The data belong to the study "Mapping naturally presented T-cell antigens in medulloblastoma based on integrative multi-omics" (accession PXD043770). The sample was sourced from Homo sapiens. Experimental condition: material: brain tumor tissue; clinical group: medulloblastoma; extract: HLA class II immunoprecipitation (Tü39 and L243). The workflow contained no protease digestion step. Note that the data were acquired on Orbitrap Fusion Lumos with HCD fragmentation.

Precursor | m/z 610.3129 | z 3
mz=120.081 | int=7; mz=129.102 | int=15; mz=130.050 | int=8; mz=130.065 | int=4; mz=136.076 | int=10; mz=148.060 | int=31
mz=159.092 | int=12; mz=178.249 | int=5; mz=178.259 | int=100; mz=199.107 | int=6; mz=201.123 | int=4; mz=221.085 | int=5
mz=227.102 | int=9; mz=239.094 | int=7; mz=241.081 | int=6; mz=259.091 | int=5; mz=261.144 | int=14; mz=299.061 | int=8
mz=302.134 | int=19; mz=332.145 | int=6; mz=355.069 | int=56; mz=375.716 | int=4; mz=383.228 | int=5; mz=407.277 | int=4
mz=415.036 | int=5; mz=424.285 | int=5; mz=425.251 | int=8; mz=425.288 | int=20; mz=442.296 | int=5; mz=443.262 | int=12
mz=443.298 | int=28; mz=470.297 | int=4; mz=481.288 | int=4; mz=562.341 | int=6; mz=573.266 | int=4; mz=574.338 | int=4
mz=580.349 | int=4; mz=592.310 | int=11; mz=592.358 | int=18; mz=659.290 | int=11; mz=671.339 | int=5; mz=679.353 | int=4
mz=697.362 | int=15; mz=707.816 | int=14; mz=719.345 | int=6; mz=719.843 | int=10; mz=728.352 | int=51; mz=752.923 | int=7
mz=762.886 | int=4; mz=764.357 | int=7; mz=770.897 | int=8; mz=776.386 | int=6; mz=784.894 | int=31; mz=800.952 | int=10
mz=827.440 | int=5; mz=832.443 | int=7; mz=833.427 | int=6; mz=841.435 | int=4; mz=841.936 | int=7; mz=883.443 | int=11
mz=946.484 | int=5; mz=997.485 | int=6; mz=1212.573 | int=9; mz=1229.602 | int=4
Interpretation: GRPVAESWNSQKDLLE
Match confidence: 0.99
Chemical formula: C79H125N23O27 | Precursor mass error: +2.9 ppm | Cleavages seen: 8 of 15 | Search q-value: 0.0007
Assigned peaks: 148.060 y1; 261.144 y2; 832.443 y7; 946.484 y8; 481.288 b5; 697.362 b7; 883.443 b8; 997.485 b9; 1212.573 b11; 728.352 b13 2+; 784.894 b14 2+; 841.435 b15 2+; 130.050 y1-H2O; 679.353 b7-H2O; 719.345 b13-H2O 2+; 719.843 b13-NH3 2+; 776.386 b14-NH3 2+; 470.297 int(KDLL); 159.092 imm. W; 841.936 b15 2+ M+1